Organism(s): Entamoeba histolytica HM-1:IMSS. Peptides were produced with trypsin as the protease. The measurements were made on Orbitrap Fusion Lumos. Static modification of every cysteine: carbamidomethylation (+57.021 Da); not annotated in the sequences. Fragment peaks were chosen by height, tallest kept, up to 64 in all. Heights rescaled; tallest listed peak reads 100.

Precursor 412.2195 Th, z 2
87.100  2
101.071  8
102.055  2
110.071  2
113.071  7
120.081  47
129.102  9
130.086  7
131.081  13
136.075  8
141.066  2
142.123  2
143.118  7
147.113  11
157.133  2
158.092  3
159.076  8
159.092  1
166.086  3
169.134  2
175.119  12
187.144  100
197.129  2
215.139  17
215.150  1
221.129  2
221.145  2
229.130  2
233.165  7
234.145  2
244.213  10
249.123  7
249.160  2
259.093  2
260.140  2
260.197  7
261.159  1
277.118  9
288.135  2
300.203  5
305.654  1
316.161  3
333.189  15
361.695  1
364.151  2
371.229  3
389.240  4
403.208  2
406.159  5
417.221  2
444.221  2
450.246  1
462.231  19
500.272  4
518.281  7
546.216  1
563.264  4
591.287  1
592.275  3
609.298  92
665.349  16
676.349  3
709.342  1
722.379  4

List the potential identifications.
- TLFESAR (99%)

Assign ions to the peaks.
imm(E) 102.055
imm(F) 120.081
SA-CO internal 131.081
SA-H2O internal 141.066
y1-NH3 158.092
SA internal 159.076
y1 175.119
a2 187.144
b2-H2O 197.129
b2 215.139
y2-NH3 229.130
LF-CO internal 233.165
FE-CO internal 249.123
LF internal 261.159
FE internal 277.118
y3-NH3 316.161
y3 333.189
y6²⁺ 361.695
FES internal 364.151
y4-H2O 444.221
y4 462.231
y5-H2O 591.287
y5-NH3 592.275
y5 609.298
y6 722.379

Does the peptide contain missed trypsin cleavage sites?
No missed sites.

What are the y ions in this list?
y1, y3, y4, y5 and y6.

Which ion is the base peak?
m/z 187.144 is due to a2, that is, the first 2 residues (TL), charge 1+, minus CO.